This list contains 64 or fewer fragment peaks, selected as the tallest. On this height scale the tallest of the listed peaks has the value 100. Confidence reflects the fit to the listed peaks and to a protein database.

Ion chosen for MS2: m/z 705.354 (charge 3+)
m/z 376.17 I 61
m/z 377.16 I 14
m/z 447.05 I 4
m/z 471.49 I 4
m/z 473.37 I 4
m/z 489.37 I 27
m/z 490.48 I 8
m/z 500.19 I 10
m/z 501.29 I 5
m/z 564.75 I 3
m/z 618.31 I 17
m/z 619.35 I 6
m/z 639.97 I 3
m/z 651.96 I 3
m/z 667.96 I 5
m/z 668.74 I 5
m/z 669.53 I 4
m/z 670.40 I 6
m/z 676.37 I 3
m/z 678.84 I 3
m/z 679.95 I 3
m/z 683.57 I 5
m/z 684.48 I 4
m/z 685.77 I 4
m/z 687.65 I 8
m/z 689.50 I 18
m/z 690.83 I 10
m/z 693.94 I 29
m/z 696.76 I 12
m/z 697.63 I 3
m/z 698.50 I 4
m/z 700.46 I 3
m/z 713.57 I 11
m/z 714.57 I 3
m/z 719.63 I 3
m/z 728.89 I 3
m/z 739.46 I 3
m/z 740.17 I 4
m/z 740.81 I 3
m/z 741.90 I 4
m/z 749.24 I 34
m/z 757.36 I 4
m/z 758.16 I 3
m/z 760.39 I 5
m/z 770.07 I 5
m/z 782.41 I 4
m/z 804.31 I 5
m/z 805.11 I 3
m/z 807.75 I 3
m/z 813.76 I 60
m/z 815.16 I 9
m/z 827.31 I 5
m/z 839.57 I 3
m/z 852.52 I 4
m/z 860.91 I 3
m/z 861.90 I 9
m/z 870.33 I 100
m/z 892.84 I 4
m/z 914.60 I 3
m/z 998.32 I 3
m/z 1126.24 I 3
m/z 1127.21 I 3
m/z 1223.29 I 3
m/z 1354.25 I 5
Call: NATNVEQAFM[+15.9949]TMAAEIK[+229.1629] (75%) / NATNVEQAFMTM[+15.9949]AAEIK[+229.1629] (25%)
The peaks do not settle the modification site.
Observed mass: 2113.040 Da
Assignments (first sequence):
m/z 376.17 I 61 [y1]
m/z 377.16 I 14 [y1 isotope]
m/z 447.05 I 4 [?]
m/z 471.49 I 4 [?]
m/z 473.37 I 4 [?]
m/z 489.37 I 27 [y2]
m/z 490.48 I 8 [y2 isotope]
m/z 500.19 I 10 [b5]
m/z 501.29 I 5 [?]
m/z 564.75 I 3 [?]
m/z 618.31 I 17 [y3]
m/z 619.35 I 6 [y3 isotope]
m/z 639.97 I 3 [?]
m/z 651.96 I 3 [?]
m/z 667.96 I 5 [?]
m/z 668.74 I 5 [b12-H2O^2]
m/z 669.53 I 4 [?]
m/z 670.40 I 6 [?]
m/z 676.37 I 3 [?]
m/z 678.84 I 3 [?]
m/z 679.95 I 3 [?]
m/z 683.57 I 5 [?]
m/z 684.48 I 4 [?]
m/z 685.77 I 4 [?]
m/z 687.65 I 8 [?]
m/z 689.50 I 18 [y4]
m/z 690.83 I 10 [?]
m/z 693.94 I 29 [?]
m/z 696.76 I 12 [?]
m/z 697.63 I 3 [?]
m/z 698.50 I 4 [?]
m/z 700.46 I 3 [?]
m/z 713.57 I 11 [b13^2]
m/z 714.57 I 3 [?]
m/z 719.63 I 3 [?]
m/z 728.89 I 3 [?]
m/z 739.46 I 3 [?]
m/z 740.17 I 4 [?]
m/z 740.81 I 3 [?]
m/z 741.90 I 4 [?]
m/z 749.24 I 34 [b14^2]
m/z 757.36 I 4 [b7]
m/z 758.16 I 3 [?]
m/z 760.39 I 5 [y5]
m/z 770.07 I 5 [?]
m/z 782.41 I 4 [?]
m/z 804.31 I 5 [b15-H2O^2]
m/z 805.11 I 3 [?]
m/z 807.75 I 3 [y12^2]
m/z 813.76 I 60 [b15^2]
m/z 815.16 I 9 [?]
m/z 827.31 I 5 [?]
m/z 839.57 I 3 [?]
m/z 852.52 I 4 [?]
m/z 860.91 I 3 [?]
m/z 861.90 I 9 [?]
m/z 870.33 I 100 [b16^2]
m/z 892.84 I 4 [?]
m/z 914.60 I 3 [y14^2]
m/z 998.32 I 3 [?]
m/z 1126.24 I 3 [?]
m/z 1127.21 I 3 [?]
m/z 1223.29 I 3 [?]
m/z 1354.25 I 5 [?]

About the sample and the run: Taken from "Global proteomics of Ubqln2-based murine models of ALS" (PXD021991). The study covers Homo sapiens and Mus musculus. Recorded for this sample: material: hippocampus; tmt channels: Ubqln2 knockout and wild type littermates mixed; method: TMT10-plex SPS-MS3, Orbitrap Fusion; fraction: 2. The protease used was trypsin. Fragmentation: CID. MS2 resolution: low (0.5 m/z tolerance).